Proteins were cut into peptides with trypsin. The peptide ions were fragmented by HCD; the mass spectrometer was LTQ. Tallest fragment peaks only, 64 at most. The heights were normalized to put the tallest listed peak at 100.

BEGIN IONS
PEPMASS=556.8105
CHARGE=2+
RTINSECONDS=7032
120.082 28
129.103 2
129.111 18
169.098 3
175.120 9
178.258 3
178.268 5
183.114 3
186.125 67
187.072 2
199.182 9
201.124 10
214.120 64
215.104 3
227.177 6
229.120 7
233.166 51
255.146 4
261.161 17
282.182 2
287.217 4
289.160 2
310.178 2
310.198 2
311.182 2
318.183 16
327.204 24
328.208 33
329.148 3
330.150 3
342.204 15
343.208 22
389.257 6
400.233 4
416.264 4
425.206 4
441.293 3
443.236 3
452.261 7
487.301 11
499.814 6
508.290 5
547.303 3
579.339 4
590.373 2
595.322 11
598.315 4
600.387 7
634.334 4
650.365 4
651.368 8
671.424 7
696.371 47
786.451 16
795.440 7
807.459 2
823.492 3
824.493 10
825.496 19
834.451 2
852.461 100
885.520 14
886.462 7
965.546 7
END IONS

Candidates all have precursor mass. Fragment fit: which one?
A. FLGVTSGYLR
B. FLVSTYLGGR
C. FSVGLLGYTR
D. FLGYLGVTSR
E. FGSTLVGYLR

The peptide is FLGVTSGYLR (A). Matched b and y fragment ions: 9 for A, 5 for B, 2 for C, 6 for D and 3 for E.

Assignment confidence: 99%
Fragment annotation: 852.461 y8+, 233.166 a2+, 696.371 y6+, 120.082 imm. F, 261.161 b2+, 318.183 b3+, 595.322 y5+, 175.120 y1+, 795.440 y7+, 965.546 y9+, 508.290 y4+, 834.451 y8-H2O+, 289.160 y5-H2O++